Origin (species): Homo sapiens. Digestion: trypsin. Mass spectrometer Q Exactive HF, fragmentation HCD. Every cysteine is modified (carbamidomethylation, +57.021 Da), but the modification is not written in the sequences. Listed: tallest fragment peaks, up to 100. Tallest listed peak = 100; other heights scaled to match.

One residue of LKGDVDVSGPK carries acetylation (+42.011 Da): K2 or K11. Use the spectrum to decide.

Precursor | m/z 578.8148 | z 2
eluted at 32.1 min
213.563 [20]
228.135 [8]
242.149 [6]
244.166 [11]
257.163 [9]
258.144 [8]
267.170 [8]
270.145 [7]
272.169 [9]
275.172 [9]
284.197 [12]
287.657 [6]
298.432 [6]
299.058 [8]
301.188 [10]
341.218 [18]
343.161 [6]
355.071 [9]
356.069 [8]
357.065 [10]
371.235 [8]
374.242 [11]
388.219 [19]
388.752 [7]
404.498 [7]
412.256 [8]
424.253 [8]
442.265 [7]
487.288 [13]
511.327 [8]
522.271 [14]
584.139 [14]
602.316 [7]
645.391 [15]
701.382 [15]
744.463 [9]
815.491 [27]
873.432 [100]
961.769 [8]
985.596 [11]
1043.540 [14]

With the modification on K2 there is a fit to b3 at 341.218, y4 at 388.219 and y9 at 873.432; with it on K11 there is not. Modification site K2, peptide LK(+42.01)GDVDVSGPK.

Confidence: very high, 99%
Interpreted peaks:
244.166,y2
301.188,y3
388.219,y4
487.288,y5
602.316,y6
701.382,y7
873.432,y9
1043.540,y10
522.271,y10(2+)
284.197,b2
341.218,b3
267.170,b2-NH3
228.135,K(+42.01)G internal
343.161,K(+42.01)GD internal